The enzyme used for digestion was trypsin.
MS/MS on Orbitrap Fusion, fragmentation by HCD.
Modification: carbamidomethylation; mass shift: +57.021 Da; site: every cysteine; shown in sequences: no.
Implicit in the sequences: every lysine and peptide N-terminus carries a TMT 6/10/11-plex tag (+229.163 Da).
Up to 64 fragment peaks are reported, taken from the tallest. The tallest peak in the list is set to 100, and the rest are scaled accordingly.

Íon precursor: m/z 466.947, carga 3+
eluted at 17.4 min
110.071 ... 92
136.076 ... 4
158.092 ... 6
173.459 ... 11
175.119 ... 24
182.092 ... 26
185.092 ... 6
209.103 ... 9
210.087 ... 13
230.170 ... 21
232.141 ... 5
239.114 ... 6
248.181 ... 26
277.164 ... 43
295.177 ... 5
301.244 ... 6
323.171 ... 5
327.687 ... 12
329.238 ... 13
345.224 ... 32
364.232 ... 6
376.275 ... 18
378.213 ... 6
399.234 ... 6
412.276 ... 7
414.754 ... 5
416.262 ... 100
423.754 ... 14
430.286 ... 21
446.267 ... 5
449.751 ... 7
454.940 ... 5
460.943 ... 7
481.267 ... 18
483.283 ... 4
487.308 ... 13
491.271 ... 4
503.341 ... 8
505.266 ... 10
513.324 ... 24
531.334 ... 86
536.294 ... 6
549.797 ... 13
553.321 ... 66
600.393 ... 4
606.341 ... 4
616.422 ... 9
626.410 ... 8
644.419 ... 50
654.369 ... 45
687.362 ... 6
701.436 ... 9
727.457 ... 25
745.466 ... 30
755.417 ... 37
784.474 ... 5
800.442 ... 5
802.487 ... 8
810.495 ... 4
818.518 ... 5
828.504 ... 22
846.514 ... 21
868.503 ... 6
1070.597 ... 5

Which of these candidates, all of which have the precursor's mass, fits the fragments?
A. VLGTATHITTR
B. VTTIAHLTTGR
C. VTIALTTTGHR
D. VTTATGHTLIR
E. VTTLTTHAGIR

Answer: E
Matched ions (b and y): 4 for A, 10 for B, 4 for C, 7 for D and 17 for E.

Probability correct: 0.99
Peak annotations:
y1	175.119
y3	345.224
y4	416.262
y5	553.321
y5++	277.164
y6	654.369
y6++	327.687
y7	755.417
y7++	378.213
y8	868.503
y10	1070.597
b1	329.238
b2	430.286
b3	531.334
b4	644.419
b5	745.466
b6	846.514
y1-NH3	158.092
y4-NH3	399.234
y5-NH3	536.294
b2-H2O	412.276
b3-H2O	513.324
b4-H2O	626.410
b5-H2O	727.457
b6-H2O	828.504
b7-H2O++	483.283
a1	301.244
a3	503.341
a4	616.422
a6	818.518
p-H2O+++	460.943
internal HA	209.103
internal TH	239.114
immonium H	110.071
intact tag	230.170